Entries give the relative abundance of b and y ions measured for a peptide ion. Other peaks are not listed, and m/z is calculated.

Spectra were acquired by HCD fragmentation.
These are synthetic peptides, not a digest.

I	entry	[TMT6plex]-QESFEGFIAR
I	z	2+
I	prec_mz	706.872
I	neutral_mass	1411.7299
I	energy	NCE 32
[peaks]
175.119  100 (y1)
246.156  13 (y2)
358.229  42 (b1)
359.240  8 (y3)
487.271  33 (b2)
506.309  5 (y4)
563.330  58 (y5)
574.303  30 (b3)
692.373  10 (y6)

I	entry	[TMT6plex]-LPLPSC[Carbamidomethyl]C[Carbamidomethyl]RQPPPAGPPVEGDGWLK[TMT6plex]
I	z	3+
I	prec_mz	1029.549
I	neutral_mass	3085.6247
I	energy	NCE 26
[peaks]
343.254  39 (b1)
376.276  5 (y1)
489.360  3 (y2)
553.391  10 (b3)
607.323  4 (b8++)
663.866  5 (y10++)
671.352  15 (b9++)
692.377  2 (y11++)
719.878  4 (b10++)
732.461  28 (y4)
768.405  3 (b11++)
824.948  2 (y14++)
852.450  5 (b13++)
873.475  15 (y15++)
880.961  8 (b14++)
904.509  8 (y6)
929.487  3 (b15++)
1027.547  4 (b17++)
1033.552  3 (y7)
1092.069  12 (b18++)
1095.570  3 (y18++)
1175.585  2 (y19++)
1178.093  38 (b20++)
1229.673  3 (y9)
1267.628  22 (y21++)
1299.643  4 (b22++)
1324.170  4 (y22++)
1326.725  5 (y10)
1341.697  3 (b9)
1356.185  6 (b23++)
1372.696  100 (y23++)
1383.747  5 (y11)
1551.837  3 (y13)
1648.890  3 (y14)
1745.942  3 (y15)

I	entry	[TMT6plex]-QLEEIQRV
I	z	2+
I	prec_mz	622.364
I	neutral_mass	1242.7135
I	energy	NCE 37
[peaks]
118.086  6 (y1)
274.187  9 (y2)
358.229  46 (b1)
402.246  6 (y3)
471.313  26 (b2)
515.330  29 (y4)
563.825  37 (b7++)
600.355  43 (b3)
644.373  20 (y5)
729.398  100 (b4)
773.415  14 (y6)
842.482  46 (b5)
886.499  29 (y7)
970.541  14 (b6)

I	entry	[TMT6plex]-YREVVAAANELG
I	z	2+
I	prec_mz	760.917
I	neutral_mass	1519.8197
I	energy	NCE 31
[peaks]
189.123  4 (y2)
474.279  4 (b6++)
509.798  8 (b7++)
545.316  10 (b8++)
602.338  29 (b9++)
666.859  100 (b10++)
678.377  1 (b3)
723.401  28 (b11++)
777.446  1 (b4)
876.514  3 (b5)
947.551  3 (b6)
1018.588  4 (b7)
1089.625  4 (b8)
1203.668  4 (b9)
1332.711  5 (b10)